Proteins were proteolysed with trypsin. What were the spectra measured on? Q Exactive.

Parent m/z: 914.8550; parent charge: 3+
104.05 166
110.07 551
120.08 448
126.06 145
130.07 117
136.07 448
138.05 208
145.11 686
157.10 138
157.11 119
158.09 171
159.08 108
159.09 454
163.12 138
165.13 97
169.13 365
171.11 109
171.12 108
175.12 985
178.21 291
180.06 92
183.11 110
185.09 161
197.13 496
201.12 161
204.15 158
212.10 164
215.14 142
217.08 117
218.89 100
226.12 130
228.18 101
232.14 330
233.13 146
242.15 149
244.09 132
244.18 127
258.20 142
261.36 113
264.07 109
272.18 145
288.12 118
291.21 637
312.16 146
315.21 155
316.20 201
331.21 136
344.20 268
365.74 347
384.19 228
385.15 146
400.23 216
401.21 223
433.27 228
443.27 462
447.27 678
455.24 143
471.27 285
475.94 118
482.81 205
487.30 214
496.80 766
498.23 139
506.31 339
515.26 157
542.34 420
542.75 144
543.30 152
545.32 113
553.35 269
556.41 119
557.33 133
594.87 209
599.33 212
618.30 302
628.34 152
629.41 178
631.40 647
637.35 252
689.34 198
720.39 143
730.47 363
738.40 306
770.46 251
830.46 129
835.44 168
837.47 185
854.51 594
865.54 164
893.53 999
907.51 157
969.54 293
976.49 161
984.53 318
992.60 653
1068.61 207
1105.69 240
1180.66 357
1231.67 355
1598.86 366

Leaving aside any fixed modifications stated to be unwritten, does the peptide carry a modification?
Yes; an iTRAQ 4-plex tag on the N-terminus, an iTRAQ 4-plex tag on K2 and an iTRAQ 4-plex tag on K20.

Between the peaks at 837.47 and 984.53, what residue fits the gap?
The residue matching the gap of 147.06 is phenylalanine (F), residue mass 147.07.

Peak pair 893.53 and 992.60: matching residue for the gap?
The peaks are 99.07 apart, matching valine (V) with residue mass 99.07.

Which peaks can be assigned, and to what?
y1 291.21 | y3 506.31 | y4 637.35 | y5 738.40 | y6 837.47 | y7 984.53 | y9 1180.66 | b1 244.18 | b3 631.40 | b3++ 316.20 | b4 730.47 | b4++ 365.74 | b5 893.53 | b5++ 447.27 | b6 992.60 | b6++ 496.80 | b7 1105.69 | b7++ 553.35 | y5-H2O 720.39 | b8-H2O++ 594.87 | a5 865.54 | int PVF 344.20 | int K[+144.1021]DV 487.30 | immonium M 104.05 | immonium F 120.08 | immonium Y 136.07 | tag ion 145.11

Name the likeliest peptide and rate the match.
[+144.1021]-VK[+144.1021]DVYVITDQIPVFVTMSQK[+144.1021], probability 99%

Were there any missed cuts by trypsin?
Count: 1. Location: after K2.

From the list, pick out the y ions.
y1, y3, y4, y5, y6, y7 and y9.

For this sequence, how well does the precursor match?
Compared with the calculated m/z (914.8540), the error amounts to +1.0 ppm.

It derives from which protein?
Transmembrane glycoprotein NMB (Gpnmb, Q99P91), residues 226 to 245.